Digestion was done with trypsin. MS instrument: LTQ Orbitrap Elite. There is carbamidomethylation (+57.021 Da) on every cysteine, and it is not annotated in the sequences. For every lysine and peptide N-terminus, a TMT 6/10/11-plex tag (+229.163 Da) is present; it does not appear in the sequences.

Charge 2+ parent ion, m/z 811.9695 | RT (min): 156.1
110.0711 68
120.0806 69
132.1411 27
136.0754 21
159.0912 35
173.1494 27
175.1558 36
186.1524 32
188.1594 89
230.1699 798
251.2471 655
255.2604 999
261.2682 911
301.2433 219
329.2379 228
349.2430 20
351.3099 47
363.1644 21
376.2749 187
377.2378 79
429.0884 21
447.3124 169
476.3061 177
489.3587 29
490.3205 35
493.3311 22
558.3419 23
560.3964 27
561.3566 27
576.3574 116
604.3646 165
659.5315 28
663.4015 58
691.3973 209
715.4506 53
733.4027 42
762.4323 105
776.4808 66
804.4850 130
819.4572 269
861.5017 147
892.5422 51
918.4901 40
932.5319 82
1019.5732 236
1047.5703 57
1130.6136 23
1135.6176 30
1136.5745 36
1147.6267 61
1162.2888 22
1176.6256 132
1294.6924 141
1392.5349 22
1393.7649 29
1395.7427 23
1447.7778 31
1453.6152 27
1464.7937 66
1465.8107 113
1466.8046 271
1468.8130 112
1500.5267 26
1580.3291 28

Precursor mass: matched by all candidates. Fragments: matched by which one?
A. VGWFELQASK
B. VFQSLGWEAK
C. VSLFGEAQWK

B

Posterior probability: 0.99
Fragment annotation: 230.1699 -> whole tag, 819.4572 -> y5, 1019.5732 -> y7, 329.2379 -> b1, 301.2433 -> a1, 691.3973 -> b4, 376.2749 -> y1, 476.3061 -> b2, 447.3124 -> y2, 604.3646 -> b3, 861.5017 -> b6, 1294.6924 -> y9, 1176.6256 -> b8, 804.4850 -> b5, 576.3574 -> y3, 762.4323 -> y4, 932.5319 -> y6, 120.0806 -> Imm-F, 776.4808 -> a5, 1147.6267 -> y8, 663.4015 -> a4, 1047.5703 -> b7, 159.0912 -> Imm-W, 1130.6136 -> y8-NH3, 558.3419 -> y3-H2O, 363.1644 -> internal FQS